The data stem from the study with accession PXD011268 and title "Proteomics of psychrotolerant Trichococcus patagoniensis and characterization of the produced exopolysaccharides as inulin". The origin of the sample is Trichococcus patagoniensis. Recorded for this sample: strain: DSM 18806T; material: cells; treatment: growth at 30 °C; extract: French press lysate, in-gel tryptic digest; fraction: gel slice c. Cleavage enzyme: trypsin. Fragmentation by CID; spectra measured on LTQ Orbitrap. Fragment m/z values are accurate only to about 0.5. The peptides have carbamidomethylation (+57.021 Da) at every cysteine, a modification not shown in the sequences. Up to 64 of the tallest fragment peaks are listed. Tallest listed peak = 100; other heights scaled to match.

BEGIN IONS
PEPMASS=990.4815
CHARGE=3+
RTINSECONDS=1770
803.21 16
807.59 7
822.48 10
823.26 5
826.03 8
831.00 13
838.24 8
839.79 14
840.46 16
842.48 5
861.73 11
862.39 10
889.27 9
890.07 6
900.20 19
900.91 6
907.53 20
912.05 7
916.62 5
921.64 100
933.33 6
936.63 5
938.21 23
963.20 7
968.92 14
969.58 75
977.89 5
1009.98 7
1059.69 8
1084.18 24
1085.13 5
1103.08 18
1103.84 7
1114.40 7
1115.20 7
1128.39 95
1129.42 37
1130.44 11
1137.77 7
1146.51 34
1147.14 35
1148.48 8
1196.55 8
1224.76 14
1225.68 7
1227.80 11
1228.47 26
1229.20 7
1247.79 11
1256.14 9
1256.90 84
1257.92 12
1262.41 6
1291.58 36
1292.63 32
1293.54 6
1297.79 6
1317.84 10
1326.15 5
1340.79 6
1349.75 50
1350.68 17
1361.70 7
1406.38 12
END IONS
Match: SAIDAGYSSVM[Oxidation]IDKSHYPIDENIAQTK (0.99)
Modified residues: oxidation on M11 | Formula: C128H201N33O46S | Calculated mass: 2968.4124 Da | Mass error: +3.5 ppm | Bonds covered: 16 of 26 | Protein match: Fructose-bisphosphate aldolase (C8U37_11733, A0A2T5IF45) | Location: 96-122 | Protein's organism: Trichococcus patagoniensis | Observed mass: 2968.423 Da
Assigned peaks: 803.21 y7+ | 822.48 y14++ | 839.79 b16++ | 861.73 y23+++ | 900.20 y24+++ or y8-H2O+ | 921.64 b17++ | 933.33 b10-H2O+ | 969.58 b18++ | 1009.98 y17++ | 1059.69 y18++ | 1084.18 b20++ | 1103.08 y19++ | 1128.39 y10+ | 1129.42 y10+ 13C | 1146.51 y20++ | 1148.48 b21++ | 1228.47 y21++ | 1256.90 y22++ | 1291.58 y11+ | 1292.63 y11+ 13C | 1349.75 y24++ | 1361.70 b25++ | 1406.38 y25++